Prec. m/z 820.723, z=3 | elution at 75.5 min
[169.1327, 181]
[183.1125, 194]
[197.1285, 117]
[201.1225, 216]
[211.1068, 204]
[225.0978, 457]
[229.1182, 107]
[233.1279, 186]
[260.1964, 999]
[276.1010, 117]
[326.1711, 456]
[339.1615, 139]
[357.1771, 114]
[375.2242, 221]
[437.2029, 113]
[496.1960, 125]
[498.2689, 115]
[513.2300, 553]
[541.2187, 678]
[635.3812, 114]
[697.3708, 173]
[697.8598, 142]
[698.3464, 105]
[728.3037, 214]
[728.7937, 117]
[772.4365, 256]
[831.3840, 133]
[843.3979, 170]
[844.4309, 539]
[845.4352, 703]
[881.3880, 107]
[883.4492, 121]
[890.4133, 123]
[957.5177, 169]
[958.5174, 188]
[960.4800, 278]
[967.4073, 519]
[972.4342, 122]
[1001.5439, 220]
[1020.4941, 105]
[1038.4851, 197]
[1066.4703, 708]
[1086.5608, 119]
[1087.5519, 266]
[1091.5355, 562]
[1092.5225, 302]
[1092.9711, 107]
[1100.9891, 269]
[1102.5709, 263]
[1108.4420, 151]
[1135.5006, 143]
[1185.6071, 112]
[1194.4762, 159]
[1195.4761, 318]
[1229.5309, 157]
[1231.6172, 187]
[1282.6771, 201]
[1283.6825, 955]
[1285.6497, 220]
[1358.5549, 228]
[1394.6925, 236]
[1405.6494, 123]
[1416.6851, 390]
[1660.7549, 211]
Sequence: SGMQHPGSAGGVYETTQHFIDIK, 0.99
PTMs: none; Molecular formula: C107H162N30O35S; Monoisotopic mass: 2459.1540 Da; Intensity explained: 35%; Bonds covered: 12 of 22; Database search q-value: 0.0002; From protein: Protein ERGIC-53 (LMAN1, P49257); Location: 418-440; Observed mass: 2459.147 Da; Cleavage: one end was not made by the enzyme
What each peak is:
[169.1327, 181] (?)
[183.1125, 194] (?)
[197.1285, 117] (?)
[201.1225, 216] (?)
[211.1068, 204] (?)
[225.0978, 457] (?)
[229.1182, 107] (?)
[233.1279, 186] (?)
[260.1964, 999] (y2)
[276.1010, 117] (b3)
[326.1711, 456] (?)
[339.1615, 139] (?)
[357.1771, 114] (?)
[375.2242, 221] (y3)
[437.2029, 113] (?)
[496.1960, 125] (?)
[498.2689, 115] (?)
[513.2300, 553] (?)
[541.2187, 678] (b5)
[635.3812, 114] (y5)
[697.3708, 173] (?)
[697.8598, 142] (y11++)
[698.3464, 105] (?)
[728.3037, 214] (?)
[728.7937, 117] (?)
[772.4365, 256] (y6)
[831.3840, 133] (?)
[843.3979, 170] (?)
[844.4309, 539] (?)
[845.4352, 703] (?)
[881.3880, 107] (?)
[883.4492, 121] (y16++)
[890.4133, 123] (?)
[957.5177, 169] (?)
[958.5174, 188] (?)
[960.4800, 278] (y18++)
[967.4073, 519] (b11)
[972.4342, 122] (?)
[1001.5439, 220] (y8)
[1020.4941, 105] (y19-NH3++)
[1038.4851, 197] (a12)
[1066.4703, 708] (b12)
[1086.5608, 119] (?)
[1087.5519, 266] (?)
[1091.5355, 562] (?)
[1092.5225, 302] (?)
[1092.9711, 107] (?)
[1100.9891, 269] (b21++)
[1102.5709, 263] (y9)
[1108.4420, 151] (?)
[1135.5006, 143] (?)
[1185.6071, 112] (?)
[1194.4762, 159] (?)
[1195.4761, 318] (?)
[1229.5309, 157] (b13)
[1231.6172, 187] (y10)
[1282.6771, 201] (?)
[1283.6825, 955] (?)
[1285.6497, 220] (?)
[1358.5549, 228] (?)
[1394.6925, 236] (y11)
[1405.6494, 123] (?)
[1416.6851, 390] (?)
[1660.7549, 211] (?)

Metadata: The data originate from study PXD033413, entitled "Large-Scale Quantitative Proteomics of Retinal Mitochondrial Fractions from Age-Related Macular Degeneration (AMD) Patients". Biological source: Homo sapiens. The sample: material: retinal pigment epithelium, organelle-enriched fraction; clinical group: no AMD (Minnesota Grading System stage 1). The proteins had been digested by trypsin. The experiment used Orbitrap Fusion Lumos as its mass spectrometer.